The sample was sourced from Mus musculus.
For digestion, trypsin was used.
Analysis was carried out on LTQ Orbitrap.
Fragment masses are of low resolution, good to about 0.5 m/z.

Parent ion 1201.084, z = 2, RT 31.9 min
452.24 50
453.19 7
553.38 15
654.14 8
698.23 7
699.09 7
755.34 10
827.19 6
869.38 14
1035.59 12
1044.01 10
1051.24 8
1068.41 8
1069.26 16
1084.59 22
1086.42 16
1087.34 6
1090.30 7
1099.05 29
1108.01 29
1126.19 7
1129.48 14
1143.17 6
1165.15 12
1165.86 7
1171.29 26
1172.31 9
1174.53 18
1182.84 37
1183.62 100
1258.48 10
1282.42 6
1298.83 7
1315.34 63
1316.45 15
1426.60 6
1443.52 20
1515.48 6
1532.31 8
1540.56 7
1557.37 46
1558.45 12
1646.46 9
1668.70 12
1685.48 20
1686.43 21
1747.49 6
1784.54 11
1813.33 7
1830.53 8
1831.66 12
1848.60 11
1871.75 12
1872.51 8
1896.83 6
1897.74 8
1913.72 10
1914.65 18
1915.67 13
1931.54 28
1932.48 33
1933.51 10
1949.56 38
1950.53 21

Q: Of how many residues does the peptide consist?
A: Peptide length = 23 residues.

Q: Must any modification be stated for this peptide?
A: Yes. To report: a heavy SILAC label on K23.

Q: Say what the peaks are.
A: y4 at 452.24 | y5 at 553.38 | y6 at 654.14 | y7 at 755.34 | y8 at 869.38 | y10 at 1084.59 | y11 at 1171.29 | y12 at 1258.48 | y13 at 1315.34 | y14 at 1443.52 | y15 at 1557.37 | y16 at 1685.48 | y17 at 1784.54 | y18 at 1871.75 | y20++ at 1044.01 | y21++ at 1108.01 | b10 at 1086.42 | b11 at 1143.17 | b15 at 1532.31 | b16 at 1646.46 | b17 at 1747.49 | b18 at 1848.60 | b19 at 1949.56 | y14-NH3 at 1426.60 | y15-NH3 at 1540.56 | y16-NH3 at 1668.70 | y21-H2O++ at 1099.05 | b7-H2O at 698.23 | b8-NH3 at 827.19 | b10-H2O at 1068.41 | b10-NH3 at 1069.26 | b11-NH3 at 1126.19 | b15-NH3 at 1515.48 | b18-H2O at 1830.53 | b18-NH3 at 1831.66 | y4 isotope at 453.19 | b10 isotope at 1087.34 | y11 isotope at 1172.31 | y13 isotope at 1316.45 | y15 isotope at 1558.45 | y16 isotope at 1686.43 | b19 isotope at 1950.53

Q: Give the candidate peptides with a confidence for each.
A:
* SVQTNSVQNQGSSSQNTTTPTTK[Label:13C(6)] (prob. 99%)

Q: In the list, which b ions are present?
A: b10, b11, b15, b16, b17, b18 and b19.

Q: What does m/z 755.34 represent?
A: The signal at m/z 755.34 corresponds to y7, namely the last 7 residues (TTTPTTK), charge 1+.

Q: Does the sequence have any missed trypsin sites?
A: None present.